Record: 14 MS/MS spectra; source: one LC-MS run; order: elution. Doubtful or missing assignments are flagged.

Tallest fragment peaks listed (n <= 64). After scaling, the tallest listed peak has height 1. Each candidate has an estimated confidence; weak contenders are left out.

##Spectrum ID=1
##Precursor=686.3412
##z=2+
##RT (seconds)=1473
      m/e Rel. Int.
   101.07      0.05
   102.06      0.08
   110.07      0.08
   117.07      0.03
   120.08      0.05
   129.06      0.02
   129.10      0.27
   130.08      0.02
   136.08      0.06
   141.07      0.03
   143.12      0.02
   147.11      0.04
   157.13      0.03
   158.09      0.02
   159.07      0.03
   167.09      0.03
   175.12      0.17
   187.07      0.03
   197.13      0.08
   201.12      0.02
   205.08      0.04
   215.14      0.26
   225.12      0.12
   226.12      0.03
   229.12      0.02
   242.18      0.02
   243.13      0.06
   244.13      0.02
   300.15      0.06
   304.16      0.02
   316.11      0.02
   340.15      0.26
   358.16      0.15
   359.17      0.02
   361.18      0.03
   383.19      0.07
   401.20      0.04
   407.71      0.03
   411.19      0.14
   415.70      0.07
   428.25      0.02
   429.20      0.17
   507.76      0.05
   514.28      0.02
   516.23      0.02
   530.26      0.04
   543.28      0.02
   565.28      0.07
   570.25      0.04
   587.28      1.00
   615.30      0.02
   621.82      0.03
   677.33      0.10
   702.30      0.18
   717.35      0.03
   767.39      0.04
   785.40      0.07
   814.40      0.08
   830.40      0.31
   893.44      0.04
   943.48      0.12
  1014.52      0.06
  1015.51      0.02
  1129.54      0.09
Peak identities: 102.06 -> a1 | 158.09 -> y1-NH3 | 159.07 -> internal DA-CO | 175.12 -> y1 | 187.07 -> internal DA | 201.12 -> internal LD-CO | 215.14 -> a2 | 225.12 -> b2-H2O | 229.12 -> internal LD | 242.18 -> internal IK | 243.13 -> b2 | 244.13 -> internal KD | 300.15 -> internal LDA | 316.11 -> internal EE(+57.02) | 340.15 -> b3-H2O | 358.16 -> b3 | 361.18 -> y2 | 401.20 -> a4 | 411.19 -> b4-H2O | 415.70 -> y6^2+ | 428.25 -> internal DAIK | 429.20 -> b4 | 507.76 -> y8^2+ | 565.28 -> y9^2+ | 570.25 -> y4-NH3 | 587.28 -> y4 | 621.82 -> y10^2+ | 677.33 -> precursor-H2O^2+ | 702.30 -> y5 | 767.39 -> b7-H2O | 785.40 -> b7 | 830.40 -> y6 | 943.48 -> y7 | 1014.52 -> y8 | 1129.54 -> y9
Hits:
  ELDAIKDPEE(+57.02)R (tentative, 40%)
  ELDAIKDPE(+57.02)ER (doubtful, 35%)
Too few site-determining ions to place the modification firmly.

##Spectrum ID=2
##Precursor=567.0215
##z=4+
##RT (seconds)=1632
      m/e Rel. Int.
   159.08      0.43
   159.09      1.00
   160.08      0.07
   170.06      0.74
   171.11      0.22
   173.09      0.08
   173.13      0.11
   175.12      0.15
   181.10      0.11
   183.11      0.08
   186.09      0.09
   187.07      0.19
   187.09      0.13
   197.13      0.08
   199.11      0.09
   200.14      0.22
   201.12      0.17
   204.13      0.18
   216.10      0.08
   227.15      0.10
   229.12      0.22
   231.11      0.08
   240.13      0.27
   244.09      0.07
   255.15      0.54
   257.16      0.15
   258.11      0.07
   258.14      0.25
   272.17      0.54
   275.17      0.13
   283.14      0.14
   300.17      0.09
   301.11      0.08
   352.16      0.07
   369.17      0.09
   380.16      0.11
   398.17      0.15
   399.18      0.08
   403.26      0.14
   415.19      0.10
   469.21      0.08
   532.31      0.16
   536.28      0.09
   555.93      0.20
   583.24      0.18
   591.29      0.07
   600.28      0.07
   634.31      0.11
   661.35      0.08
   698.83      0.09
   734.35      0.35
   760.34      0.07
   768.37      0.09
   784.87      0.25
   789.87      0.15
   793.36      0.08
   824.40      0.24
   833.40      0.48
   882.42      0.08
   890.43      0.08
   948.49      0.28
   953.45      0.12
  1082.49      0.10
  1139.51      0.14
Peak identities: 159.08 -> internal DA-CO | 159.09 -> immonium W | 171.11 -> internal PT-CO | 173.09 -> internal TA | 181.10 -> internal PT-H2O | 186.09 -> internal AN | 187.07 -> internal DA | 199.11 -> internal PT | 201.12 -> internal LD-CO | 229.12 -> internal LD | 257.16 -> y2-H2O | 258.14 -> y2-NH3 | 272.17 -> a2 | 275.17 -> y2 | 300.17 -> b2 | 301.11 -> internal DAN | 398.17 -> internal DANP | 403.26 -> y3 | 415.19 -> b3 | 532.31 -> y4 | 555.93 -> y13^3+ | 583.24 -> b5-NH3 | 600.28 -> b5 | 634.31 -> y9^2+ | 661.35 -> y5 | 698.83 -> y10^2+ | 734.35 -> y11^2+ | 784.87 -> y12^2+ | 833.40 -> y13^2+ | 953.45 -> y7 | 1139.51 -> y8
Hits:
  WLDANPTAEKE(+57.02)EYEEKQK (tentative, 60%)
  WLDANPTAEK(+57.02)EEYEEKQK (doubtful, 5%)
  WLDANPTAEKEE(+57.02)YEEKQK (doubtful, 5%)
Too few site-determining ions to place the modification firmly.

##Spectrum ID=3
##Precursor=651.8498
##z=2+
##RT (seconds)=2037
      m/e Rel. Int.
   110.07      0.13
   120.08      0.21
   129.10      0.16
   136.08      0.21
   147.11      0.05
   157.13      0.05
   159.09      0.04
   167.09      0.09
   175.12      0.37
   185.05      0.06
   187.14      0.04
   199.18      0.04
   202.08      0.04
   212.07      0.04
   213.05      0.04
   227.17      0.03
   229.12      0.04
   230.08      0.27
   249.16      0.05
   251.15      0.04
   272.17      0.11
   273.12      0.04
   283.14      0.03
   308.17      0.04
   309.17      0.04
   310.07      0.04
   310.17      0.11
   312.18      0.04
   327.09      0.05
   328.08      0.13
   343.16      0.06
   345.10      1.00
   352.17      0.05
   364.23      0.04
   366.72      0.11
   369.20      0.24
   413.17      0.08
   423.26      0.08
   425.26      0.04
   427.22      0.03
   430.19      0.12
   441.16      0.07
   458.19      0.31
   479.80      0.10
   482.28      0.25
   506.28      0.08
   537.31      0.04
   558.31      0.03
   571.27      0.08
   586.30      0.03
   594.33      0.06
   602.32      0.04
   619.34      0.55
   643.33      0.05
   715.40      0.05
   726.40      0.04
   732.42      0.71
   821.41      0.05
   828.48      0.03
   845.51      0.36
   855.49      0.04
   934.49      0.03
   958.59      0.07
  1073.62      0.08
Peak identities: 110.07 -> immonium H | 175.12 -> y1 | 199.18 -> internal LI-CO | 202.08 -> a2 | 212.07 -> b2-H2O | 213.05 -> b2-NH3 | 227.17 -> internal LI | 229.12 -> internal DL | 230.08 -> b2 | 251.15 -> internal LH | 308.17 -> internal LH(+57.02) | 327.09 -> b3-H2O | 328.08 -> b3-NH3 | 343.16 -> internal NDL | 345.10 -> b3 | 352.17 -> y2-NH3 | 364.23 -> internal ILH | 366.72 -> y5^2+ | 369.20 -> y2 | 423.26 -> y6^2+ | 430.19 -> a4 | 441.16 -> b4-NH3 | 458.19 -> b4 | 479.80 -> y7^2+ | 482.28 -> y3 | 537.31 -> y8^2+ | 558.31 -> internal LHLH(+57.02) | 571.27 -> b5 | 594.33 -> y9^2+ | 602.32 -> y4-NH3 | 619.34 -> y4 | 643.33 -> precursor-NH3^2+ | 715.40 -> y5-NH3 | 732.42 -> y5 | 821.41 -> b7 | 828.48 -> y6-NH3 | 845.51 -> y6 | 934.49 -> b8 | 958.59 -> y7 | 1073.62 -> y8
Hits:
  DNDLILHLH(+57.02)R (leaning, 75%)

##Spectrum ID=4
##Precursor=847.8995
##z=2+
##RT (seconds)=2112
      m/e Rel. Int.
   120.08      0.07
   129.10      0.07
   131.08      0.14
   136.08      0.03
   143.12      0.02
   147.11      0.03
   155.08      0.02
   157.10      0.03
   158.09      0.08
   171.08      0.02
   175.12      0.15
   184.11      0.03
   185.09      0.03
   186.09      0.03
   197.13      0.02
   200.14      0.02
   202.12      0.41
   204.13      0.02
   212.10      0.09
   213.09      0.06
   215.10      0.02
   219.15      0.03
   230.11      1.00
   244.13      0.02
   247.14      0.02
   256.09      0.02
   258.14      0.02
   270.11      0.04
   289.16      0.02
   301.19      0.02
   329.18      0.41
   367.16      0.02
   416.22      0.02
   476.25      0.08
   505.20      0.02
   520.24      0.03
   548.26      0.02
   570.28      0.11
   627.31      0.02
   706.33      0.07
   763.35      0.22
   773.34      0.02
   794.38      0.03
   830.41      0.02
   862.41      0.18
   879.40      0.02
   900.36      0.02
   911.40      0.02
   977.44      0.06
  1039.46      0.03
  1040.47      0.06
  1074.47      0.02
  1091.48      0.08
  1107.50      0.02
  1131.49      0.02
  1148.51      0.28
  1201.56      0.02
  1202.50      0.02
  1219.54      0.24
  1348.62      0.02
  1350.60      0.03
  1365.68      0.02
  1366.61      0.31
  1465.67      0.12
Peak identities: 120.08 -> immonium F | 129.10 -> internal VG-CO | 131.08 -> a1 | 157.10 -> internal VG | 158.09 -> y1-NH3 | 175.12 -> y1 | 202.12 -> a2 | 212.10 -> b2-H2O | 215.10 -> internal DV | 219.15 -> internal VF-CO | 230.11 -> b2 | 247.14 -> internal VF | 289.16 -> y2 | 301.19 -> a3 | 329.18 -> b3 | 476.25 -> b4 | 548.26 -> y4 | 706.33 -> y6 | 763.35 -> y7 | 862.41 -> y8 | 977.44 -> y9 | 1074.47 -> y10-NH3 | 1091.48 -> y10 | 1148.51 -> y11 | 1219.54 -> y12 | 1366.61 -> y13 | 1465.67 -> y14
Hits:
  (+57.02)-TAVFAGNDVGGTC(+57.02)VNR (leaning, 70%)

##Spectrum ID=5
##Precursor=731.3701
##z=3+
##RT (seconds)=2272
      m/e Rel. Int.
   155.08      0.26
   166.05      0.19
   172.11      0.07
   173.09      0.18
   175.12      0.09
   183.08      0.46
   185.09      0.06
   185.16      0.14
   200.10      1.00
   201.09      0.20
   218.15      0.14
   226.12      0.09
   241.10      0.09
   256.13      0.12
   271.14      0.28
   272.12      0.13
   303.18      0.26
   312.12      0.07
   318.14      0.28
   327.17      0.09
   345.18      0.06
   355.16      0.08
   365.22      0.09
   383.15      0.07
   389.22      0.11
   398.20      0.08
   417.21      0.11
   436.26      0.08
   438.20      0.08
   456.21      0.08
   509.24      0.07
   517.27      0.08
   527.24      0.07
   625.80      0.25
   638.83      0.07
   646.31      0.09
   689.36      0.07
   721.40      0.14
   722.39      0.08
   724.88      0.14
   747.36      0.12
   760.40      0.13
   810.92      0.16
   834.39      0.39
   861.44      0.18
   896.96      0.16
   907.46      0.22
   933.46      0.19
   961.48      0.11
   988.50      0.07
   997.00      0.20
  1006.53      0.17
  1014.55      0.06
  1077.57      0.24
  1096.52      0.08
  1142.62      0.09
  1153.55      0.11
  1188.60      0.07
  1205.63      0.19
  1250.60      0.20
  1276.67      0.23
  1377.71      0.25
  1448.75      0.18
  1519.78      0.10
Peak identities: no ion series assigned
Hits: no peptide assigned

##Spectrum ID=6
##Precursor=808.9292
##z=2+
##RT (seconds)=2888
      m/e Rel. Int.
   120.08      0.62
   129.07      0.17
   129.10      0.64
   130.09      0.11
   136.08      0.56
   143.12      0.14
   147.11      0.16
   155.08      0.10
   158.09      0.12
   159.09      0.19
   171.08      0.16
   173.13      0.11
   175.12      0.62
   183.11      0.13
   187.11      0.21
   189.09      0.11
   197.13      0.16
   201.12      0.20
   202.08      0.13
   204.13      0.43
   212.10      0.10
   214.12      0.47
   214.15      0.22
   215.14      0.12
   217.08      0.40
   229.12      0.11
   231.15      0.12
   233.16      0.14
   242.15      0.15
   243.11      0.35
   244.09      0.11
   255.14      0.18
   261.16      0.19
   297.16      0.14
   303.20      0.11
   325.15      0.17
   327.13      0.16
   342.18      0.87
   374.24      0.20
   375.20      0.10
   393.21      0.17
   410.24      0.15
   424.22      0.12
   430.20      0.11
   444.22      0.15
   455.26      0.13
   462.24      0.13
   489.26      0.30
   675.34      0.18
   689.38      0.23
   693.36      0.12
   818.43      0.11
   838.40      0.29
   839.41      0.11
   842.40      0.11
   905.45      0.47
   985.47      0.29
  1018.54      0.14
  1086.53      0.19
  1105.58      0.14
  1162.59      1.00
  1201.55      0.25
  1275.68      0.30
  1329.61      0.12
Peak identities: no ion series assigned
Hits: not identified

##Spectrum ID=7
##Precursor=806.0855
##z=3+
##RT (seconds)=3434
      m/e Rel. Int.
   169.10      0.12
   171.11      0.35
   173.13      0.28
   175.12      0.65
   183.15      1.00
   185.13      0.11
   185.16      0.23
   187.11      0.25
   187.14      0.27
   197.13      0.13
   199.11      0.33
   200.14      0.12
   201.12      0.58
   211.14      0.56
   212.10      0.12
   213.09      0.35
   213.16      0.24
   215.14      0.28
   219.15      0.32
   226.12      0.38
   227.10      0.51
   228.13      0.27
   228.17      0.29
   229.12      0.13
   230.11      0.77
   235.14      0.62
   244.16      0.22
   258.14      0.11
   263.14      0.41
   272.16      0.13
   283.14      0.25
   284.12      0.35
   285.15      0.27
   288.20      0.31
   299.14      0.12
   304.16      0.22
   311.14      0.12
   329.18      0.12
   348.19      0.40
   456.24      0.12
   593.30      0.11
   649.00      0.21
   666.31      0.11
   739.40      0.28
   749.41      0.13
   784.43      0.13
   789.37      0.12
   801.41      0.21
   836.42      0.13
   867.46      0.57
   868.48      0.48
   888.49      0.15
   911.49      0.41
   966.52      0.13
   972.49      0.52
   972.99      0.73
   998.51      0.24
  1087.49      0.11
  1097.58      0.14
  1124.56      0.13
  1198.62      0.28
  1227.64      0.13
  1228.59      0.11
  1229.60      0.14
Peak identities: 228.17 -> y2-H2O | 235.14 -> a2 | 263.14 -> b2 | 456.24 -> y8^2+ | 739.40 -> y6 | 749.41 -> y14^2+ | 911.49 -> y8 | 972.49 -> y18^2+ | 972.99 -> y18^2+ isotope | 1087.49 -> b10-H2O | 1097.58 -> y10 | 1198.62 -> y11
Hits:
  VYPLPEGYEGLTSVTAH(+57.02)DALVK (doubtful, 25%)
  VYPLPEGYEGLTSVTAHD(+57.02)ALVK (doubtful, 10%)
Too few site-determining ions to place the modification firmly.

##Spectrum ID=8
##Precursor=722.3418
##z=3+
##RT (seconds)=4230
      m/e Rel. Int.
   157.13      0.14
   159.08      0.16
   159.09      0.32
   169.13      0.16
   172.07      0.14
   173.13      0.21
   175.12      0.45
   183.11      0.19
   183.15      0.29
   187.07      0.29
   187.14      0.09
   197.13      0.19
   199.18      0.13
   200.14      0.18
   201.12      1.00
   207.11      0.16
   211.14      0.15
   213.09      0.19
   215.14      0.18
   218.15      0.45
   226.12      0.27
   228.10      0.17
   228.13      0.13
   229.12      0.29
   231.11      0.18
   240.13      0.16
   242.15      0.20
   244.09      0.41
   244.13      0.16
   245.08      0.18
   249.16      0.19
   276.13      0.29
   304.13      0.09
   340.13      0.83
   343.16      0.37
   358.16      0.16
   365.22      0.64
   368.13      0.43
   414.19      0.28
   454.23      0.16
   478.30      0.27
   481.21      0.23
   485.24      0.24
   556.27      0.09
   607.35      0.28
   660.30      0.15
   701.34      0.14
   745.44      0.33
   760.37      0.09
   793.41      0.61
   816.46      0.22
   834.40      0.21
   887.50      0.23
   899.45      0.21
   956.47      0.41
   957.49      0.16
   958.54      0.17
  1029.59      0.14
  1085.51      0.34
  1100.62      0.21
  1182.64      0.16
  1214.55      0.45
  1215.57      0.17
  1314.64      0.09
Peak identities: 159.08 -> internal AD-CO | 183.11 -> y3^2+ | 187.07 -> internal AD | 200.14 -> y2-H2O | 201.12 -> y2-NH3 | 218.15 -> y2 | 229.12 -> internal VE | 242.15 -> internal IQ | 244.09 -> internal QD | 244.13 -> internal DK | 245.08 -> internal DE | 304.13 -> b2-CH4SO | 340.13 -> a2 | 358.16 -> internal VEE | 365.22 -> y3 | 368.13 -> b2 | 478.30 -> y4 | 481.21 -> b3 | 607.35 -> y5 | 660.30 -> b5-CH4SO | 793.41 -> y7 | 899.45 -> y15^2+ | 956.47 -> y8 | 1085.51 -> y9 | 1214.55 -> y10
Hits:
  (+57.02)-M(+15.99)YIQDKVEEYADEIFAK (leaning, 70%)

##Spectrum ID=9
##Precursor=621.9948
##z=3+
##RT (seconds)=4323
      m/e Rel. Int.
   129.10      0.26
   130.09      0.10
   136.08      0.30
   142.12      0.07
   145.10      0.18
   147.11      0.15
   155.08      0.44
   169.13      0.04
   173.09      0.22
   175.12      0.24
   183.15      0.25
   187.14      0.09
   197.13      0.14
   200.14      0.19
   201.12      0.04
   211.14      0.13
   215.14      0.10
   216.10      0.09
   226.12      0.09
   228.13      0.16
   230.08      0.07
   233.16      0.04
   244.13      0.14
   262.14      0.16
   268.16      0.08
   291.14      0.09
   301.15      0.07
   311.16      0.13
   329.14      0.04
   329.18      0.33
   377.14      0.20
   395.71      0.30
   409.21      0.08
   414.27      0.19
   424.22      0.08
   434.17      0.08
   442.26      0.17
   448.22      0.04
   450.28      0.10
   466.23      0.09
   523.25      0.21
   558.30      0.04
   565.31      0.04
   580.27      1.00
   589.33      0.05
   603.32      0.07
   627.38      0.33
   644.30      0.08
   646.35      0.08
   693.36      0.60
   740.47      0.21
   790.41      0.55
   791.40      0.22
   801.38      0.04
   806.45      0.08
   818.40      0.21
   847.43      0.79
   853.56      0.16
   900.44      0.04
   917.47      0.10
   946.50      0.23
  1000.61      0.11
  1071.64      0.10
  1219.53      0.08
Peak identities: 129.10 -> y1-H2O | 130.09 -> y1-NH3 | 147.11 -> y1 | 155.08 -> internal GP | 183.15 -> internal PL-CO | 187.14 -> a2 | 197.13 -> b2-H2O | 200.14 -> internal NI-CO | 211.14 -> internal PL | 215.14 -> b2 | 216.10 -> internal TN | 228.13 -> internal NI | 230.08 -> internal GGD | 244.13 -> y2-H2O | 262.14 -> y2 | 268.16 -> internal GPL | 329.14 -> internal GGDV | 329.18 -> b3 | 377.14 -> internal FGGD | 395.71 -> y8^2+ | 409.21 -> y3 | 414.27 -> a4 | 424.22 -> y9^2+ | 442.26 -> b4 | 448.22 -> y4-H2O | 466.23 -> y4 | 523.25 -> y5 | 580.27 -> y6 | 589.33 -> b5 | 646.35 -> b6 | 693.36 -> y7 | 790.41 -> y8 | 818.40 -> b8 | 847.43 -> y9 | 900.44 -> b9-NH3 | 917.47 -> b9 | 946.50 -> y10
Hits:
  LTNIFGGDVVGPLGGGFDK picked at isotope +1 (confident, 99%)

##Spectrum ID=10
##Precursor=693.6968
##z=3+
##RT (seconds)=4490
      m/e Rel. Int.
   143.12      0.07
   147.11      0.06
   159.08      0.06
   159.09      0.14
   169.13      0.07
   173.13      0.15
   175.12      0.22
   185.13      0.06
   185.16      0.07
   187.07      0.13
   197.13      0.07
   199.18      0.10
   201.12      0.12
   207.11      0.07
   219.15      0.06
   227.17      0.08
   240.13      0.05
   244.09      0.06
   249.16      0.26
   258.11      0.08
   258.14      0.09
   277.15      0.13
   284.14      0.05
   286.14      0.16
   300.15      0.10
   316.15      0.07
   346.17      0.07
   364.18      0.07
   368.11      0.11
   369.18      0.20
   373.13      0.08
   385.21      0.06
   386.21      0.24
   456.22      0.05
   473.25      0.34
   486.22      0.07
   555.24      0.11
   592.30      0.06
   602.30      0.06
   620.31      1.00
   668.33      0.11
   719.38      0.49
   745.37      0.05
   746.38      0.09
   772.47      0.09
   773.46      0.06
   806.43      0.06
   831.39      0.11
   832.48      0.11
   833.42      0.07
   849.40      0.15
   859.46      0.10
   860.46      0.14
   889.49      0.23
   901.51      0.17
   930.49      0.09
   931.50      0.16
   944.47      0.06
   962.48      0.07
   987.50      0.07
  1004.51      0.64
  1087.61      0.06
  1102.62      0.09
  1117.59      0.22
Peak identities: 159.08 -> internal DA-CO | 173.13 -> internal SL-CO | 175.12 -> y1 | 187.07 -> internal DA | 199.18 -> internal II-CO | 201.12 -> internal SL | 227.17 -> internal II | 244.09 -> internal DAG | 249.16 -> a2 | 258.11 -> internal AGE | 277.15 -> b2 | 286.14 -> internal IN(+0.98)G | 300.15 -> internal LDA | 316.15 -> internal SLD | 346.17 -> b3-H2O | 364.18 -> b3 | 369.18 -> y3-NH3 | 373.13 -> internal DAGE | 385.21 -> internal N(+0.98)GLV | 386.21 -> y3 | 456.22 -> y4-NH3 | 473.25 -> y4 | 592.30 -> b5 | 602.30 -> y5-H2O | 620.31 -> y5 | 719.38 -> y6 | 831.39 -> b8-H2O | 849.40 -> b8 | 889.49 -> y8 | 944.47 -> b9-H2O | 962.48 -> b9 | 987.50 -> y9-NH3 | 1004.51 -> y9 | 1117.59 -> y10
Hits:
  LYSLDAGEIIN(+0.98)GLVFSPNR (confident, 99%)

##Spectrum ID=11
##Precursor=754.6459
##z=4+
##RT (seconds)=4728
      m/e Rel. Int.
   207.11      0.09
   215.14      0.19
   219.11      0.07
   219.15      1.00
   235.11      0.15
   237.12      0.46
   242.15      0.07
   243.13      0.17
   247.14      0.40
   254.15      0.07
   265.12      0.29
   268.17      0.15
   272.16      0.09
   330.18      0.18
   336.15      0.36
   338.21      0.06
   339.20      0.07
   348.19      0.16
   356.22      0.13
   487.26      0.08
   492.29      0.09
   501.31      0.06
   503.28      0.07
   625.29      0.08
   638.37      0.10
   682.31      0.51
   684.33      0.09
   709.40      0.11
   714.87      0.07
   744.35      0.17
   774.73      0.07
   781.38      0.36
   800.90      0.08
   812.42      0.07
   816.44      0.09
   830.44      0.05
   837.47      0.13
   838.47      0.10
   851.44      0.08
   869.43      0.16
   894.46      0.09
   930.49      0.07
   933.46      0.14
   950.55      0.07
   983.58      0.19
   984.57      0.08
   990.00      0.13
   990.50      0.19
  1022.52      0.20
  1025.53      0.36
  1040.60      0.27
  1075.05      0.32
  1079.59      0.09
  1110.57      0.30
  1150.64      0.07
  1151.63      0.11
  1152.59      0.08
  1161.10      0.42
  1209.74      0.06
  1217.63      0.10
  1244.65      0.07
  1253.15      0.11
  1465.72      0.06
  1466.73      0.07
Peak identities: 207.11 -> internal YA-CO | 215.14 -> internal LT | 219.15 -> a2 | 235.11 -> internal YA | 237.12 -> internal TY-CO | 242.15 -> internal LQ | 247.14 -> b2 | 254.15 -> internal TAV-H2O | 265.12 -> internal TY | 272.16 -> internal TAV | 330.18 -> b3-H2O | 336.15 -> internal TYA | 348.19 -> b3 | 492.29 -> internal LQHL | 625.29 -> y5 | 682.31 -> y6 | 744.35 -> y14^2+ | 781.38 -> y7 | 800.90 -> y15^2+ | 869.43 -> y16^2+ | 894.46 -> y8 | 933.46 -> y17^2+ | 990.00 -> y18^2+ | 990.50 -> y18^2+ isotope | 1022.52 -> y9 | 1025.53 -> y19^2+ | 1075.05 -> y20^2+ | 1110.57 -> y21^2+ | 1150.64 -> b11 | 1152.59 -> y22-NH3^2+ | 1161.10 -> y22^2+ | 1217.63 -> y23^2+ | 1244.65 -> y24-NH3^2+ | 1253.15 -> y24^2+
Hits:
  FVTYALTAVALQHLGLGTDQLVGTYGER plus a sodium ion in place of a proton (+21.982 Da), site not determined (fairly confident, 90%)

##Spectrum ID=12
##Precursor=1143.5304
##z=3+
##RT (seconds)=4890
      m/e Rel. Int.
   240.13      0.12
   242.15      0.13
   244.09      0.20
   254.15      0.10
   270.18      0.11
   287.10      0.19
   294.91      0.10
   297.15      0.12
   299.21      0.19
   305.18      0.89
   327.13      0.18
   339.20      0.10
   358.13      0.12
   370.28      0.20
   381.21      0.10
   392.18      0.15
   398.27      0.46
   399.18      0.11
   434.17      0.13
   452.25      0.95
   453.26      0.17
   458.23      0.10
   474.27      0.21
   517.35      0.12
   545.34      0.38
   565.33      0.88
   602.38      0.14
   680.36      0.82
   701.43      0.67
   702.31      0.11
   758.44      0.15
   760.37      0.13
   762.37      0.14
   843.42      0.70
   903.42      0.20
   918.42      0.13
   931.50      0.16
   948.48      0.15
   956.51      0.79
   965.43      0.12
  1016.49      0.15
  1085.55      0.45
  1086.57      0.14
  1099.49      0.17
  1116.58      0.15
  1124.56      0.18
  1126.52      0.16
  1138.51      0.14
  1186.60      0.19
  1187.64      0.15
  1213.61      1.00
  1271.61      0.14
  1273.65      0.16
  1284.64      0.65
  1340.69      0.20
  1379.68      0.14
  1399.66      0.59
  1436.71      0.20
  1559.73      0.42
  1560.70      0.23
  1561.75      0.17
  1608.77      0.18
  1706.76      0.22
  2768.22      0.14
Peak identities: 270.18 -> internal VAV | 287.10 -> internal GDN | 299.21 -> b3 | 305.18 -> y3 | 358.13 -> internal GD(+57.02)Q | 370.28 -> a4 | 392.18 -> internal LYD | 398.27 -> b4 | 434.17 -> internal GDNF | 452.25 -> y4 | 517.35 -> a5 | 545.34 -> b5 | 565.33 -> y5 | 680.36 -> y6 | 701.43 -> b7 | 843.42 -> y7 | 956.51 -> y8 | 1085.55 -> y9 | 1099.49 -> b20-H2O^2+ | 1124.56 -> y10-H2O | 1186.60 -> b11 | 1213.61 -> y11 | 1273.65 -> b12 | 1284.64 -> y12 | 1399.66 -> y13 | 1436.71 -> b13 | 1608.77 -> b15 | 1706.76 -> y15
Hits:
  KVAVFGVGD(+57.02)QQSYGDNFC(+57.02)DAAGELYDLFSAK (leaning, 70%)

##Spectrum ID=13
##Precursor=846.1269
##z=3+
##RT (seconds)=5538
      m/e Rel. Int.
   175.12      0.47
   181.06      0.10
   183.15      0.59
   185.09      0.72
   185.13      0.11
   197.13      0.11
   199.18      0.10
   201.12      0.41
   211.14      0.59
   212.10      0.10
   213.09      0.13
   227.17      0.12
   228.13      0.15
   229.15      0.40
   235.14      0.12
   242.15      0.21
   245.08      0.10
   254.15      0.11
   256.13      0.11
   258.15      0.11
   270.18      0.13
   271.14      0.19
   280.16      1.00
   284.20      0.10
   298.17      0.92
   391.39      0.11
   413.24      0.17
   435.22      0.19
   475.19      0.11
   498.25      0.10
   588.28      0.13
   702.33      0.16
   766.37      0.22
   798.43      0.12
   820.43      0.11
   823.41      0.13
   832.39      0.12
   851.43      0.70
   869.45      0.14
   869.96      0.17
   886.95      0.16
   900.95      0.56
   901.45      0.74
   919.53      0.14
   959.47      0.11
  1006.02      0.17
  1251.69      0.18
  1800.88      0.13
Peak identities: 211.14 -> y2-H2O | 229.15 -> y2 | 254.15 -> internal GVP | 270.18 -> internal LGV | 271.14 -> b3 | 284.20 -> internal GIL | 298.17 -> y3-H2O | 413.24 -> y4 | 475.19 -> b5 | 588.28 -> b6 | 702.33 -> b13^2+ | 766.37 -> b14^2+ | 851.43 -> b16^2+ | 900.95 -> b17^2+ | 901.45 -> b17^2+ isotope | 1006.02 -> b19^2+
Hits:
  AAQM(+15.99)GILALMVHEQLGVPIIPSLP + a sodium ion in place of a proton (+21.982 Da) (site open) (tentative, 40%)

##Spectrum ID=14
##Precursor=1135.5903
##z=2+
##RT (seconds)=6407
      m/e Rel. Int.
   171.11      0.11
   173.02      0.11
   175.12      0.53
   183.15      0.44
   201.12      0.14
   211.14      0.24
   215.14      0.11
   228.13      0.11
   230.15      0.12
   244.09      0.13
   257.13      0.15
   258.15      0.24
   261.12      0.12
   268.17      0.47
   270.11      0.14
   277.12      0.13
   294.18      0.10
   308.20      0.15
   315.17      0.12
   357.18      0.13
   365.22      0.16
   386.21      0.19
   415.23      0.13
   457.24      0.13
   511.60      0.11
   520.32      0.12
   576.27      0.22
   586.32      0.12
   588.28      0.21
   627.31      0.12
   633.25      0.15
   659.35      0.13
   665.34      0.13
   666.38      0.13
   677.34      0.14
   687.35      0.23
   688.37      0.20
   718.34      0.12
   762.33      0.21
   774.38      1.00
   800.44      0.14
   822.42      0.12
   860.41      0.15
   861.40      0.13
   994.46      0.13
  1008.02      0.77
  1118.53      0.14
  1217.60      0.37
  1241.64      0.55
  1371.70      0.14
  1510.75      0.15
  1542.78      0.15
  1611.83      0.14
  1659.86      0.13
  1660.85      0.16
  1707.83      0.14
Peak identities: 230.15 -> a2 | 258.15 -> b2 | 315.17 -> b3 | 386.21 -> b4 | 457.24 -> b5 | 576.27 -> y5-H2O | 588.28 -> b6 | 665.34 -> y6 | 677.34 -> y12-H2O^2+ | 687.35 -> b7 | 800.44 -> b8 | 1371.70 -> y12
Hits:
  (+57.02)-TVGAAMVLVLYSEITAAFNDK (tentative, 40%)

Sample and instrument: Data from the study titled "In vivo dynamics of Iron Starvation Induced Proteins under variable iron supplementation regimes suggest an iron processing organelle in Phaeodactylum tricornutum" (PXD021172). Sample from Phaeodactylum tricornutum. The protease here was trypsin. Instrument: Q Exactive Plus.